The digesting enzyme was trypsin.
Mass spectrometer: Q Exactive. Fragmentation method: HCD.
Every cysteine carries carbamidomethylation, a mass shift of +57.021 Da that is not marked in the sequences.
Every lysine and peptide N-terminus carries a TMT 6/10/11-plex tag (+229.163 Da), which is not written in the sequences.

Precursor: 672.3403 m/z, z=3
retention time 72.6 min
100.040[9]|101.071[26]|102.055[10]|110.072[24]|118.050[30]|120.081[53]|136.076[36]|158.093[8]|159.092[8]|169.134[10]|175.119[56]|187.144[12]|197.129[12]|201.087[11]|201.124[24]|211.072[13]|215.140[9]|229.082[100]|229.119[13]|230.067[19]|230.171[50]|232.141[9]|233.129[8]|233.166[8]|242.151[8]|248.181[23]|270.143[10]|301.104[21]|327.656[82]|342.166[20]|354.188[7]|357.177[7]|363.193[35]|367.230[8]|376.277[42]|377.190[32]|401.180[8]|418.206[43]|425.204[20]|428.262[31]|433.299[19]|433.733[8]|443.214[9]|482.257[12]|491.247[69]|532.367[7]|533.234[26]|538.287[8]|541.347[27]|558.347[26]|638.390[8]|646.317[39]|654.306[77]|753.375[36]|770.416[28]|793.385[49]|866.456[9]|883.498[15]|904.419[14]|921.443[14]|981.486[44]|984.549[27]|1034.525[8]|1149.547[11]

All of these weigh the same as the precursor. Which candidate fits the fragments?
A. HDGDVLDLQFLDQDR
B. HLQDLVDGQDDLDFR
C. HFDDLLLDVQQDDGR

A

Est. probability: 0.99
Matched peaks: 175.119 -> y(1) +R, 418.206 -> y(3) +QD, 533.234 -> y(4) +D, 646.317 -> y(5) +L, 793.385 -> y(6) +F, 921.443 -> y(7) +Q, 1034.525 -> y(8) +L, 1149.547 -> y(9) +D, 367.230 -> b(1) +H, 482.257 -> b(2) +D, 270.143 -> b(3)²⁺ +G, 654.306 -> b(4) +D, 327.656 -> b(4)²⁺, 753.375 -> b(5) +V, 377.190 -> b(5)²⁺, 866.456 -> b(6) +L, 433.733 -> b(6)²⁺, 981.486 -> b(7) +D, 491.247 -> b(7)²⁺, 158.093 -> y(1)-NH3, 401.180 -> y(3)-NH3, 904.419 -> y(7)-NH3, 201.124 -> internal LD-CO, 229.119 -> internal LD, 242.151 -> internal LQ, 357.177 -> internal DLQ, 443.214 -> internal DVLD, 101.071 -> imm(Q), 110.072 -> imm(H), 120.081 -> imm(F), 230.171 -> tag ion